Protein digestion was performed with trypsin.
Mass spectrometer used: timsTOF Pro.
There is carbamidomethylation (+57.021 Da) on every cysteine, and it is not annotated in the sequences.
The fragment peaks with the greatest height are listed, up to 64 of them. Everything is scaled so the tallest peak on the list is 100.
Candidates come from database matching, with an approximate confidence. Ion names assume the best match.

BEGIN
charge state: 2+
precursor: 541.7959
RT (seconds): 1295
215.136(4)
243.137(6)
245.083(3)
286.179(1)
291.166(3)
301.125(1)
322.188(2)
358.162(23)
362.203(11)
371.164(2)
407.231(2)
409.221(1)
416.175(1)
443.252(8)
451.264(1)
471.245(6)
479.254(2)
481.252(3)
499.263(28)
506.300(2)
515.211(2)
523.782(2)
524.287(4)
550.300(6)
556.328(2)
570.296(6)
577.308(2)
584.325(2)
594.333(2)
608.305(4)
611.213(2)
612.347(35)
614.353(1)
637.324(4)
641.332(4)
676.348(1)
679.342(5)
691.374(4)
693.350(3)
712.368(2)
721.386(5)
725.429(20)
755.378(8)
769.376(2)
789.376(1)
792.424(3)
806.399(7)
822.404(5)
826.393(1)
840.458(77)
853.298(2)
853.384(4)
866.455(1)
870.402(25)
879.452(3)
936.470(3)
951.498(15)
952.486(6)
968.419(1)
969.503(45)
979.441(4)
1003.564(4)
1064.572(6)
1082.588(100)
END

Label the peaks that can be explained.
- 291.17: y_3
- 362.20: y_4
- 499.26: y_5
- 612.35: y_6
- 725.43: y_7
- 840.46: y_8
- 969.50: y_9
- 243.14: b_2
- 358.16: b_3
- 471.25: b_4
- 584.33: b_5
- 721.39: b_6
- 792.42: b_7
- 879.45: b_8
- 936.47: b_9
- 481.25: y_5-H2O
- 594.33: y_6-H2O
- 951.50: y_9-H2O
- 215.14: a_2
- 443.25: a_4
- 1082.59: parent
- 322.19: int IHA
- 409.22: int IHAS

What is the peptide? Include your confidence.
LEDIIHASGK
Assignment confidence: 99%
Alternatives: none
Likely interfering peptide: DVDNAYM[+15.9949]IK/2 at m/z 542.75, with y_3 407.23, b_5 515.21, y_4 570.30, y_5 641.33, y_6 755.38, y_7 870.40